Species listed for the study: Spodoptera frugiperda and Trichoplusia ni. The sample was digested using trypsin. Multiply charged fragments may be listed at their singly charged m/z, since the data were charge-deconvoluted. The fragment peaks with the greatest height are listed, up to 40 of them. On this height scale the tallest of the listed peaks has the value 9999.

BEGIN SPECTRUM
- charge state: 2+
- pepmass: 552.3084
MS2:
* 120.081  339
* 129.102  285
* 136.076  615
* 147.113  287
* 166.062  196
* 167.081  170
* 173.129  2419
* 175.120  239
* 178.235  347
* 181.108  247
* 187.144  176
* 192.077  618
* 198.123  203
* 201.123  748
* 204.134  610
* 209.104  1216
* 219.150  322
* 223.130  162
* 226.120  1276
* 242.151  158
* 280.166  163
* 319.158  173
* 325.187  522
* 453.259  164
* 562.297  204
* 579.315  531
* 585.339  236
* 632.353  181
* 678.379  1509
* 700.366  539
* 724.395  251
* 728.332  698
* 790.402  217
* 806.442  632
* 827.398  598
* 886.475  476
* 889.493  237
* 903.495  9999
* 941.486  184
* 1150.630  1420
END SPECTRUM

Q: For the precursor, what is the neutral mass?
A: The expression (m/z − 1.00728) × 2 evaluates to 1102.602 Da.

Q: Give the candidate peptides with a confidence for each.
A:
  TVPQVFIN[+0.9840]GK (confidence 0.98)

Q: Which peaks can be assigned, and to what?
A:
120.081 Imm-F
129.102 y1-H2O+
147.113 y1+
173.129 a2+
198.123 PQ-CO internal
201.123 b2+
204.134 y2+
226.120 PQ internal
280.166 b3-H2O+
319.158 y3+
325.187 VPQ internal
579.315 y5+
585.339 PQVFI internal
678.379 y6+
700.366 PQVFIN[+0.9840] internal
806.442 y7+
886.475 y8-NH3+
903.495 y8+